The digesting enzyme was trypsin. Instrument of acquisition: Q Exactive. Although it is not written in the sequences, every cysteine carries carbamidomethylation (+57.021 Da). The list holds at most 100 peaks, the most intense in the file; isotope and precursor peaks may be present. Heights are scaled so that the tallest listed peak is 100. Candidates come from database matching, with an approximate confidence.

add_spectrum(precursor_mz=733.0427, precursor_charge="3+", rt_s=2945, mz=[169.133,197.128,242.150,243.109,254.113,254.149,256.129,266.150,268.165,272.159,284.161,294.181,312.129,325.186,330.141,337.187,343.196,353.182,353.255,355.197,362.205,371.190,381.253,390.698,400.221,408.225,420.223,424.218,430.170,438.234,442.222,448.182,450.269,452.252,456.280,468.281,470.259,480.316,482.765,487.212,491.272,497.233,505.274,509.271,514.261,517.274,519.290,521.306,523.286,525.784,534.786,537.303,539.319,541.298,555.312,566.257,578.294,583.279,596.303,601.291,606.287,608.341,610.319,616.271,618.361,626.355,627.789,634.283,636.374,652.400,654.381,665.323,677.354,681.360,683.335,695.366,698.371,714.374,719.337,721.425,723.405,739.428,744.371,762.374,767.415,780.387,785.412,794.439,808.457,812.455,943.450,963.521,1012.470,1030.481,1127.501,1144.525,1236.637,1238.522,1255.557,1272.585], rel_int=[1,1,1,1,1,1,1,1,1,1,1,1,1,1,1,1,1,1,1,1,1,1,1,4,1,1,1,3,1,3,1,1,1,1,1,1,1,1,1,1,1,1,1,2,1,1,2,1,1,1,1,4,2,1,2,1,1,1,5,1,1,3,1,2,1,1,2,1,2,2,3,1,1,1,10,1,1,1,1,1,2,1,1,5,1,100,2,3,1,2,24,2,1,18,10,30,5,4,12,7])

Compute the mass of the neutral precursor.
Mass (neutral) 2196.106 Da, computed as (m/z − 1.00728) × 3.

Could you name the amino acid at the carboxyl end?
K (lysine).

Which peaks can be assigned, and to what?
169.133 -> int. PV-CO, 197.128 -> int. PV, 242.150 -> int. LQ, 243.109 -> int. QN, 254.149 -> int. ALS-H2O, 256.129 -> b3-H2O, 266.150 -> int. SPV-H2O, 268.165 -> int. PVA, 272.159 -> int. ALS, 284.161 -> int. SPV, 294.181 -> y2, 312.129 -> int. QNS-H2O, 330.141 -> int. QNS, 343.196 -> a4, 353.182 -> b4-H2O, 355.197 -> int. SPVA, 371.190 -> b4, 390.698 -> y8 2+, 400.221 -> int. SALQ, 420.223 -> y4-H2O, 438.234 -> y4, 452.252 -> b5-H2O, 468.281 -> int. PVALS, 470.259 -> b5, 487.212 -> int. PSSAGS, 509.271 -> y5, 523.286 -> b6-H2O, 539.319 -> int. PVALSA, 541.298 -> b6, 578.294 -> y6-H2O, 596.303 -> y6, 627.789 -> y12-H2O 2+, 636.374 -> b7-H2O, 654.381 -> b7, 665.323 -> y7-H2O, 683.335 -> y7, 723.405 -> b8-H2O, 762.374 -> y8-H2O, 780.387 -> y8, 794.439 -> b9-H2O, 812.455 -> b9, 943.450 -> y9, 1012.470 -> y10-H2O, 1030.481 -> y10, 1127.501 -> y11-NH3, 1144.525 -> y11, 1255.557 -> y12-NH3, 1272.585 -> y12

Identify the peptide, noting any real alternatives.
VSSPVALSALQNSYPSSAGSFK
Reliability: 0.99

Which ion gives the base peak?
The annotation at m/z 780.387 is y8, which stands for the last 8 residues (PSSAGSFK), charge 1+.

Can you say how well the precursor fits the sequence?
The calculated m/z is 733.0427, so the error is 0.0 ppm.

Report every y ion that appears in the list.
y2, y4, y5, y6, y7, y8, y9, y10, y11 and y12.